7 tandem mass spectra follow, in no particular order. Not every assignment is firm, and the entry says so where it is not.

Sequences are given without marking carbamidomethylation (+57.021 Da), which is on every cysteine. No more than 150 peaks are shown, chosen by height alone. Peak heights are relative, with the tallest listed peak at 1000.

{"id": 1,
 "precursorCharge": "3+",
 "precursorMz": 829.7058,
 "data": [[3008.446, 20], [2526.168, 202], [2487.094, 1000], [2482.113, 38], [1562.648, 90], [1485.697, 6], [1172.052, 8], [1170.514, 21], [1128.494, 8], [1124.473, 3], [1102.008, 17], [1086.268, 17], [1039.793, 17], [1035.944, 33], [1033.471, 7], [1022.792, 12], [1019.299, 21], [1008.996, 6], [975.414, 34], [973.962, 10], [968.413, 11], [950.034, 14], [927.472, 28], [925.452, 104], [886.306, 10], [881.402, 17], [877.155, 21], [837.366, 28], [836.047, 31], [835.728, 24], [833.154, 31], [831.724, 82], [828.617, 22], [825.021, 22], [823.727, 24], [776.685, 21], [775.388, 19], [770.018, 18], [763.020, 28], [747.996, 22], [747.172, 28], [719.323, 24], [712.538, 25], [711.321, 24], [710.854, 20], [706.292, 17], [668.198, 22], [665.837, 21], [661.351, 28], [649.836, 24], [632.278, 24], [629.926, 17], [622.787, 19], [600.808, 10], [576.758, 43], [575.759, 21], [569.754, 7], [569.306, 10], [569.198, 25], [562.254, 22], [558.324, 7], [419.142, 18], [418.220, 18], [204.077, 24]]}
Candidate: LKSVEDEM[+15.9949]DSPGEEPFYTGQGR
Probability correct: 60%
Other contenders: something unlisted, probability 40%
Ion assignments:
575.759 → b10 2+
925.452 → y8
1035.944 → b18 2+
1128.494 → b20 2+
1562.648 → b14
2487.094 → precursor

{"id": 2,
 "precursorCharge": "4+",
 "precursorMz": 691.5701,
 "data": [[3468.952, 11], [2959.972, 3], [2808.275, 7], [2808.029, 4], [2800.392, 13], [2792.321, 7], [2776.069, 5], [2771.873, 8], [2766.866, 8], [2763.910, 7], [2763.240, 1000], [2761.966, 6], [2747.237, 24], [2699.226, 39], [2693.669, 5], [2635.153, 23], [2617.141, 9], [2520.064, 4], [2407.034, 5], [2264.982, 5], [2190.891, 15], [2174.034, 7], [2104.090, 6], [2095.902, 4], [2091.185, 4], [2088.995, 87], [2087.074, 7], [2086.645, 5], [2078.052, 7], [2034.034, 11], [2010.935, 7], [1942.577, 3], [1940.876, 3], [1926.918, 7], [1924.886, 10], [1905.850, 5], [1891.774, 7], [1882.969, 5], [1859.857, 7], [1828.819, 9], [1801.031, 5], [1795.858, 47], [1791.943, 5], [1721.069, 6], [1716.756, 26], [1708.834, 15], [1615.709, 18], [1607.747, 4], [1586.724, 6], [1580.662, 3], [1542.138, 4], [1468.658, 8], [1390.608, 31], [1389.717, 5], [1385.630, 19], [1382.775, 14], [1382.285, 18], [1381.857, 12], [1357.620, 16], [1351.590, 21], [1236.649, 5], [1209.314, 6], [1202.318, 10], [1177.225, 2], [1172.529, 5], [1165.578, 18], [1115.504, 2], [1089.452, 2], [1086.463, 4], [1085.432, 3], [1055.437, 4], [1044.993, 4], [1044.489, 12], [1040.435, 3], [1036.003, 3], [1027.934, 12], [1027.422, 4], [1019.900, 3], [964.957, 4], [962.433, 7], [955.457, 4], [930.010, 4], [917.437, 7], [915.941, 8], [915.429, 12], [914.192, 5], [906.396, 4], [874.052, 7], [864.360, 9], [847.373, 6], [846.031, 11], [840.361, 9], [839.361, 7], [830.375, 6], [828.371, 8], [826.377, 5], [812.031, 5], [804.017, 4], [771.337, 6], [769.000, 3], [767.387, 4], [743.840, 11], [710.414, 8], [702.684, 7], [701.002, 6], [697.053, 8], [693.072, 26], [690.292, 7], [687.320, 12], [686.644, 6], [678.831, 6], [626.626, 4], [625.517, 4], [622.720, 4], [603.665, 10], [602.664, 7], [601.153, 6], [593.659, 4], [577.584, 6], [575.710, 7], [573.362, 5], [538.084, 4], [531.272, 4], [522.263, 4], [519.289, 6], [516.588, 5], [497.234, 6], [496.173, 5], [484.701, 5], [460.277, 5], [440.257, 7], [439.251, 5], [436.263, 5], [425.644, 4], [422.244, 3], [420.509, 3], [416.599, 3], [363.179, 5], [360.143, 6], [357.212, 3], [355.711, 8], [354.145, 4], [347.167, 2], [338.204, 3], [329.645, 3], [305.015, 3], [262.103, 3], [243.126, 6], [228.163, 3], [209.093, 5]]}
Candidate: KVEGDM[+15.9949]YESANSRDEYYHLLAEK
Probability correct: 90%
Error: +0.7 ppm
Intensity explained: 56%
Ion assignments:
329.645 → b6-H2O 2+
355.711 → y6 2+
357.212 → b3
460.277 → y4
484.701 → b8 2+
573.362 → y5
687.320 → precursor-NH3 4+
710.414 → y6
839.361 → b7
846.031 → y21 3+
864.360 → b15 2+
1027.422 → b17 2+
1044.489 → y17 2+
1044.993 → y17 2+ 13C
1055.437 → b9
1165.578 → y9
1580.662 → b14-H2O
1708.834 → y14
1795.858 → y15
1924.886 → y16
2190.891 → b18
2407.034 → y20
2617.141 → b22
2635.153 → y22
2763.240 → precursor

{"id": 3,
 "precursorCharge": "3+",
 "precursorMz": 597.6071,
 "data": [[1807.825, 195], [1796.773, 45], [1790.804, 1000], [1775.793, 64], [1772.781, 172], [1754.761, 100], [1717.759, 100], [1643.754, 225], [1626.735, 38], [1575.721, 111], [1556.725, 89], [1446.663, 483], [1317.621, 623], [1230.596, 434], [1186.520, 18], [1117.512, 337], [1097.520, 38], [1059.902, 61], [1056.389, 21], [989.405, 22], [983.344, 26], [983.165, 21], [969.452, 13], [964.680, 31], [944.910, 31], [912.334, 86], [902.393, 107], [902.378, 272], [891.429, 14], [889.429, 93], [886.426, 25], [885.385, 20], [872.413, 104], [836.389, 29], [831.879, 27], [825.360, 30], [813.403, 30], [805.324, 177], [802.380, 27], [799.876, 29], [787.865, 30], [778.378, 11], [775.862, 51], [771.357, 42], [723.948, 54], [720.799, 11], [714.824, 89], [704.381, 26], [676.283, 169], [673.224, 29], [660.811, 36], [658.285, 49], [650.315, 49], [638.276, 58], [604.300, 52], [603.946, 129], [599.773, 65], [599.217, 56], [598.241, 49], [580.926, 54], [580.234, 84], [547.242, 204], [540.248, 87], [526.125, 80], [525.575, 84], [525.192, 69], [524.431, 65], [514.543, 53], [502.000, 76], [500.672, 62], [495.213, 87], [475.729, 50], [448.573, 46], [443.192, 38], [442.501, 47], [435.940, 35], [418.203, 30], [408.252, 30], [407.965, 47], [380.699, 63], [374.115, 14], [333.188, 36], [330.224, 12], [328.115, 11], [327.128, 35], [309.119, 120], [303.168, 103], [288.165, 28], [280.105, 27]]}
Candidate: ESQESLKSPEEEDQR
Probability correct: 99%
Error: +1.6 ppm
Intensity explained: 59%
Ion assignments:
327.128 → b3-H2O
328.115 → b3-NH3
374.115 → EED internal
418.203 → y3
443.192 → y7-NH3 2+
495.213 → y8 2+
525.575 → y13 3+
547.242 → y4
650.315 → y11-H2O 2+
658.285 → y5-H2O
676.283 → y5
714.824 → y12-H2O 2+
787.865 → y13 2+
802.380 → b7
805.324 → y6
872.413 → b8-NH3
889.429 → b8
902.378 → y7
969.452 → b9-NH3
989.405 → y8
1097.520 → b10-H2O
1117.512 → y9
1230.596 → y10
1317.621 → y11
1446.663 → y12
1556.725 → y13-H2O
1643.754 → y14-H2O
1790.804 → precursor

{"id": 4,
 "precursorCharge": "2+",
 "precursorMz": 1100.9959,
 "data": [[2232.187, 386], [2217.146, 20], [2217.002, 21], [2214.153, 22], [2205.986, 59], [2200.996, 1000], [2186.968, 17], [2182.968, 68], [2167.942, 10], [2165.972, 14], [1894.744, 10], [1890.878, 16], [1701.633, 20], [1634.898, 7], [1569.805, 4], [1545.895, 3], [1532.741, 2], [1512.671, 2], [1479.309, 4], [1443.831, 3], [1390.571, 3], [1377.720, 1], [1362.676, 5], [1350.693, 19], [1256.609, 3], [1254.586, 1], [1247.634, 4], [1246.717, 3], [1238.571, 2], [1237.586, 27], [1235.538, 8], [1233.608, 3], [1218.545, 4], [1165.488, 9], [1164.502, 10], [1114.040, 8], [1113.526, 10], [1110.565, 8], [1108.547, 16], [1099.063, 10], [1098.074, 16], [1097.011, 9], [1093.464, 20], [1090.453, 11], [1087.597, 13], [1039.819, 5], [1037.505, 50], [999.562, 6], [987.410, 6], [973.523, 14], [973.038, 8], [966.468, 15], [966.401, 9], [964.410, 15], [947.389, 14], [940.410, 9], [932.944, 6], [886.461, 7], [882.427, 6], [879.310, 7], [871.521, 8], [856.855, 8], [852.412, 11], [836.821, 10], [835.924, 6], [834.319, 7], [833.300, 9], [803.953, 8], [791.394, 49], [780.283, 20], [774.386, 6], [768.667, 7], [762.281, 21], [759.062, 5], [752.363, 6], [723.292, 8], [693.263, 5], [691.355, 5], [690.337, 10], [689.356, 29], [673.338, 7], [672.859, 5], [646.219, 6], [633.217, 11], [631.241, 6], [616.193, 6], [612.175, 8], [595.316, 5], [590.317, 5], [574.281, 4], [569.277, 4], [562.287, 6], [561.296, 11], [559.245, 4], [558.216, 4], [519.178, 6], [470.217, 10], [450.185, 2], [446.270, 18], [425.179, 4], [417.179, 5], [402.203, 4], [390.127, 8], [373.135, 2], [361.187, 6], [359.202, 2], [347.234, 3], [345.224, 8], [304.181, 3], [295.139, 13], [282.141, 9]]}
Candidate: EMEENFALEAANYQDTIGR
Probability correct: 90%
Error: +1.4 ppm
Intensity explained: 13%
Ion assignments:
345.224 → y3
390.127 → b3
446.270 → y4
519.178 → b4
561.296 → y5
616.193 → b5-NH3
633.217 → b5
689.356 → y6
762.281 → b6-H2O
780.283 → b6
833.300 → b7-H2O
852.412 → y7
947.389 → b8-NH3
964.410 → b8
966.468 → y8
1037.505 → y9
1093.464 → b9
1108.547 → y10
1164.502 → b10
1235.538 → b11
1237.586 → y11

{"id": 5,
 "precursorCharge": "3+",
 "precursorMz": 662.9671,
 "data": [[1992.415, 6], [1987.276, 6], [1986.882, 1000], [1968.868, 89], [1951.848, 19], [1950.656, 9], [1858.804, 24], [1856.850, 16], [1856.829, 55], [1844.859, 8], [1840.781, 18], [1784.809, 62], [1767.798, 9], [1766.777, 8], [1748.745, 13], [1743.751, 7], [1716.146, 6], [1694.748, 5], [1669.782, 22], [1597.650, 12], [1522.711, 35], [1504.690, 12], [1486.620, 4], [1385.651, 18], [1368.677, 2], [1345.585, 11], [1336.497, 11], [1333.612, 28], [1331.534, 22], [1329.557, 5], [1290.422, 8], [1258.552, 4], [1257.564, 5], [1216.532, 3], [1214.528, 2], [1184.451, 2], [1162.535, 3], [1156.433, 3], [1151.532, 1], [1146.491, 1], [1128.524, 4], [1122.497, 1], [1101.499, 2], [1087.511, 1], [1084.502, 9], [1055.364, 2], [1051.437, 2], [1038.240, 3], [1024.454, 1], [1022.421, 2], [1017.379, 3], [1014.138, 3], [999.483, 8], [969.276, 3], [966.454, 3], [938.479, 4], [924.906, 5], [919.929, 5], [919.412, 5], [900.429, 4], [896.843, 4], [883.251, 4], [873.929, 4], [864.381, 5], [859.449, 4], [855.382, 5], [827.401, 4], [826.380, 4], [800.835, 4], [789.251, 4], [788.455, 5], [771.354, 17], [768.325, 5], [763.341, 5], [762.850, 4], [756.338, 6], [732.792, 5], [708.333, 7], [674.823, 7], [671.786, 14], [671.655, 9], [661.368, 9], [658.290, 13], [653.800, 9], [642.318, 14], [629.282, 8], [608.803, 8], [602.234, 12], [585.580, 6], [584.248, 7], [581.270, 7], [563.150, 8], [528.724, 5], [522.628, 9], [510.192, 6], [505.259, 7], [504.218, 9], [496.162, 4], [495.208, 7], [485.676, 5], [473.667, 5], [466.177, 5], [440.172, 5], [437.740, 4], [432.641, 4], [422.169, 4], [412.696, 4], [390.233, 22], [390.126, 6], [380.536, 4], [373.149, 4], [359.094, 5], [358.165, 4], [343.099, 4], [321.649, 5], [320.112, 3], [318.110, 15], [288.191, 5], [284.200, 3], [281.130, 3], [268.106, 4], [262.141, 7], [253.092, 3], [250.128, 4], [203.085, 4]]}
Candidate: MADFHKEELDEHDKDK
Probability correct: 99%
Error: +0.3 ppm
Intensity explained: 65%
Ion assignments:
203.085 → b2
262.141 → y2
318.110 → b3
390.233 → y3
505.259 → y4
602.234 → b5
629.282 → y10 2+
642.318 → y5
771.354 → y6
826.380 → y13-H2O 2+
919.412 → y15-H2O 2+
999.483 → y8
1101.499 → b9
1128.524 → y9
1216.532 → b10
1257.564 → y10
1345.585 → b11
1385.651 → y11
1504.690 → y12-H2O
1522.711 → y12
1597.650 → b13
1669.782 → y13
1766.777 → y14-H2O
1784.809 → y14
1840.781 → b15
1986.882 → precursor

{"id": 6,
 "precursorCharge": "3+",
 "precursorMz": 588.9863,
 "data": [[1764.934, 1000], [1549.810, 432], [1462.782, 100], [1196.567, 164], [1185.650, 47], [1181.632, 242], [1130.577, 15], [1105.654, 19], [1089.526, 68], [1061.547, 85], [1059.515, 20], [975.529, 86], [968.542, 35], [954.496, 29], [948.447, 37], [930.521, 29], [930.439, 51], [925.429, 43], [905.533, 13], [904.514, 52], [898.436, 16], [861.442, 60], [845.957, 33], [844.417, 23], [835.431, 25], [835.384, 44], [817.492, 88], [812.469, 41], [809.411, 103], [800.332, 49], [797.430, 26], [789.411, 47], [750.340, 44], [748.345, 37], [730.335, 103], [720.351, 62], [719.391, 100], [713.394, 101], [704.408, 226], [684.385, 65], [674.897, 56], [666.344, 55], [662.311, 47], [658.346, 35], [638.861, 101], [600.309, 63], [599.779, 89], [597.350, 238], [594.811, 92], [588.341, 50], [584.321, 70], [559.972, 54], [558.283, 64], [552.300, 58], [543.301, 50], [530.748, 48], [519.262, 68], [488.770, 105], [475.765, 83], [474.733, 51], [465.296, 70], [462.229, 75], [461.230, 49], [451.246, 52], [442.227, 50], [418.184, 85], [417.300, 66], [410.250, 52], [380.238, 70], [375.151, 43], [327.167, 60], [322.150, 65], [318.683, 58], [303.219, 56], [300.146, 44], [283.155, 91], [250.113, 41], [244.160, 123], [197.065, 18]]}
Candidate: SKSDATASISLSSNLKR
Probability correct: 99%
Error: -0.4 ppm
Intensity explained: 43%
Ion assignments:
303.219 → y2
322.150 → b7-H2O 2+
375.151 → SDAT internal
418.184 → b4
474.733 → b10 2+
559.972 → y16 3+
638.861 → y12 2+
704.408 → y6
720.351 → a8
730.335 → b8-H2O
748.345 → b8
817.492 → y7
844.417 → b9-NH3
861.442 → b9
904.514 → y8
930.439 → b10-H2O
948.447 → b10
1061.547 → b11
1130.577 → b12-H2O
1462.782 → y14
1549.810 → y15
1764.934 → precursor

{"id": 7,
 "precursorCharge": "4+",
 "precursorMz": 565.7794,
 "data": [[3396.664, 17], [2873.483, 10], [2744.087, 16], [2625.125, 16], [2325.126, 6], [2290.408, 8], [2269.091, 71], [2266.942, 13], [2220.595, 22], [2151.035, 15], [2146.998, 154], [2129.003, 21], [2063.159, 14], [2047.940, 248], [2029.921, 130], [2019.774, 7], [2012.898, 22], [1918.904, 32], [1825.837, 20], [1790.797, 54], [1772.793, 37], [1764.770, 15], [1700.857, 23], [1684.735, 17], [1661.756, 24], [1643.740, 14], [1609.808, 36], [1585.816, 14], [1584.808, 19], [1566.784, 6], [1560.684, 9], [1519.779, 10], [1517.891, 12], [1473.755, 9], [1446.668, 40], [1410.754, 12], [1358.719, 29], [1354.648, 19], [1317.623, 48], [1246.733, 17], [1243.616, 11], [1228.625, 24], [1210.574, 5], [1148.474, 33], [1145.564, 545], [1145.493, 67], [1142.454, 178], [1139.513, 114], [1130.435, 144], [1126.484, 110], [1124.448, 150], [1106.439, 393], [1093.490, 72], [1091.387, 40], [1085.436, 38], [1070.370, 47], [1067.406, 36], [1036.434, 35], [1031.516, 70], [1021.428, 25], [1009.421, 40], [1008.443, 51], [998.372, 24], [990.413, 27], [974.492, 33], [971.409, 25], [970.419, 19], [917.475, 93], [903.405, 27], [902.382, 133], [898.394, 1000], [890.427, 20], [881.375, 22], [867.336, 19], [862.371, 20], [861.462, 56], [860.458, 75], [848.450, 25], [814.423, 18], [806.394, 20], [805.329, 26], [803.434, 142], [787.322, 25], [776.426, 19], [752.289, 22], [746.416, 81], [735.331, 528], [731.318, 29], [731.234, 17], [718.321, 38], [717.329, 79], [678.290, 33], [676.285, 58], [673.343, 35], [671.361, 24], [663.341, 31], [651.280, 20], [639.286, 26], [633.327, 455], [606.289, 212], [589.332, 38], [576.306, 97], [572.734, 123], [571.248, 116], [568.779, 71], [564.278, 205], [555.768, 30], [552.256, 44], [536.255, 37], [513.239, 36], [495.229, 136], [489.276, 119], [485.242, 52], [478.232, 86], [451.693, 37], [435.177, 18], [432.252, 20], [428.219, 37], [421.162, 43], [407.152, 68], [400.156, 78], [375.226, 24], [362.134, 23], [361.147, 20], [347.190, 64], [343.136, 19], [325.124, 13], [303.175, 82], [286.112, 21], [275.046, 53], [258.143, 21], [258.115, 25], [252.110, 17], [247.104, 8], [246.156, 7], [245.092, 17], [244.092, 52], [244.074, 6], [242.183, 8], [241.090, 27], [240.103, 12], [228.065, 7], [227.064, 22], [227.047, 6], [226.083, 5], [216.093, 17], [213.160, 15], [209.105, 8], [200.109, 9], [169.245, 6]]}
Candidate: LVEKESQESLKSPEEEDQR
Probability correct: 90%
Error: +0.8 ppm
Intensity explained: 14%
Ion assignments:
213.160 → b2
303.175 → y2
451.693 → y7 2+
676.285 → y5
787.322 → y6-H2O
805.329 → y6
814.423 → b7
902.382 → y7
971.409 → y8-H2O
1317.623 → y11
1358.719 → b12
1446.668 → y12
1566.784 → b14-H2O
1584.808 → b14
1585.816 → b14 13C
1643.740 → y14-H2O
1661.756 → y14
1772.793 → y15-H2O
1790.797 → y15
1918.904 → y16
2029.921 → y17-H2O
2047.940 → y17
2129.003 → y18-H2O
2146.998 → y18

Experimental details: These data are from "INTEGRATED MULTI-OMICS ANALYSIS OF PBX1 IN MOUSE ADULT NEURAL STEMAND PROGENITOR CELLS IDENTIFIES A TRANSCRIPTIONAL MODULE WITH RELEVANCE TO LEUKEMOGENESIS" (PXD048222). The material is from Mus musculus. Digestion protease: trypsin. Mass spectrometer: timsTOF Pro 2. Fragments with a clear isotope pattern were recalculated as singly charged ions.